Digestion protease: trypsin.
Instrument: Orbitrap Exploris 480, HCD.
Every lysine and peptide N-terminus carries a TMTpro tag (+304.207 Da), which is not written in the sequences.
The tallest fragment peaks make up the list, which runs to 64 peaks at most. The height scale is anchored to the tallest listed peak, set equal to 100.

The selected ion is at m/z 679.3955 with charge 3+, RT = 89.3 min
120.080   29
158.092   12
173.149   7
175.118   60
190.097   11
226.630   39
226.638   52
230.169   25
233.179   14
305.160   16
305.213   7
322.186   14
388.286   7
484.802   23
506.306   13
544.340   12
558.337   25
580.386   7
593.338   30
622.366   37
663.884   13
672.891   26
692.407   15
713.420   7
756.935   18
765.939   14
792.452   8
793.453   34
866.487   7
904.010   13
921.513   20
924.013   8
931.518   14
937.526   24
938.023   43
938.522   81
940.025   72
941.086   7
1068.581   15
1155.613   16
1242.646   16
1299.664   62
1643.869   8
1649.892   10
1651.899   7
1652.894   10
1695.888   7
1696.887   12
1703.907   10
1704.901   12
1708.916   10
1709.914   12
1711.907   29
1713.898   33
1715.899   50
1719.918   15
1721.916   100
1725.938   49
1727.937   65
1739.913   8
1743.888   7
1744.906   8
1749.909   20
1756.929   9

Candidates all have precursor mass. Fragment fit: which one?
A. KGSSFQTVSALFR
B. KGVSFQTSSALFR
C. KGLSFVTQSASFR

A
Series b and y, matched ions: 16 for A, 8 for B and 5 for C.

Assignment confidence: 0.99
Ion assignments:
1299.664: y12+
175.118: y1+
622.366: b6++
793.453: y7+
593.338: y5+
120.080: immonium F
672.891: b7++
558.337: b5++
484.802: b4++
921.513: y8+
756.935: b9-H2O++
1242.646: y11+
305.160: y2-NH3+
1155.613: y10+
1068.581: y9+
692.407: y6+
322.186: y2+
765.939: b9++
506.306: y4+
663.884: b7-H2O++
158.092: y1-NH3+
792.452: b10-H2O++
305.213: intact tag
713.420: b8-H2O++